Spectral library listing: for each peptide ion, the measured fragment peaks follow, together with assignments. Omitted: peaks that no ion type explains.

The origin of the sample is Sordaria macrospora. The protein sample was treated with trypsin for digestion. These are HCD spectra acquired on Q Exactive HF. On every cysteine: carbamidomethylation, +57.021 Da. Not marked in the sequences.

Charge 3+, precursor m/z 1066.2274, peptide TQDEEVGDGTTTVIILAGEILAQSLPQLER
226.119 26 internal PQ
227.175 65 internal II
230.114 83 b2
242.150 23 internal QL
258.109 46 internal AGE
298.213 20 internal ILA
300.155 26 internal GEI
304.161 56 y2
339.202 17 internal LPQ
345.142 48 b3
371.191 73 internal QLE
374.121 39 internal DEE
417.244 18 y3
456.171 24 b4-H2O
473.191 17 internal DEEV
474.184 49 b4
603.224 73 b5
625.329 49 y5-NH3
642.359 999 y5
684.281 39 b6-H2O
702.297 104 b6
755.446 242 y6
759.309 19 b7
842.475 324 y7
874.339 43 b8
952.526 17 y8-H2O
953.509 50 y8-NH3
970.536 271 y8
1024.558 43 y9-NH3
1041.573 384 y9
1115.459 16 b11-H2O
1154.656 282 y10
1216.488 52 b12-H2O
1267.746 93 y11
1315.557 70 b13-H2O
1333.576 86 b13
1396.764 47 y12
1428.653 21 b14-H2O
1429.622 19 b14-NH3
1446.662 96 b14
1453.803 208 y13
1524.836 85 y14
1541.736 17 b15-H2O
1559.724 51 b15
Reliability: confident, 99%

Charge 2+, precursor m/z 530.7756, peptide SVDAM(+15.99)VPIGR
86.097 52 L/I immonium
159.113 999 a2
187.108 224 b2
219.081 35 internal AM(+15.99)
302.136 155 b3
334.106 51 internal DAM(+15.99)
425.249 44 y4-NH3
442.278 458 y4
541.346 188 y5
624.386 54 y6-CH4SO
688.379 45 y6
695.417 65 y7-CH4SO
874.447 168 y8
Reliability: confident, 99%

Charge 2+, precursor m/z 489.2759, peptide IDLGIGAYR
86.097 999 L/I immonium
136.076 100 Y immonium
143.118 22 internal LG-CO
158.094 20 y1-NH3
171.114 42 internal LG
175.120 129 y1
201.124 230 a2
229.119 162 b2
286.140 53 internal DLG
321.157 56 y2-NH3
338.182 19 y2
342.203 13 b3
409.219 11 y3
449.218 13 y4-NH3
466.241 220 y4
579.324 65 y5
636.351 246 y6
749.433 170 y7
864.459 121 y8
Reliability: confident, 99%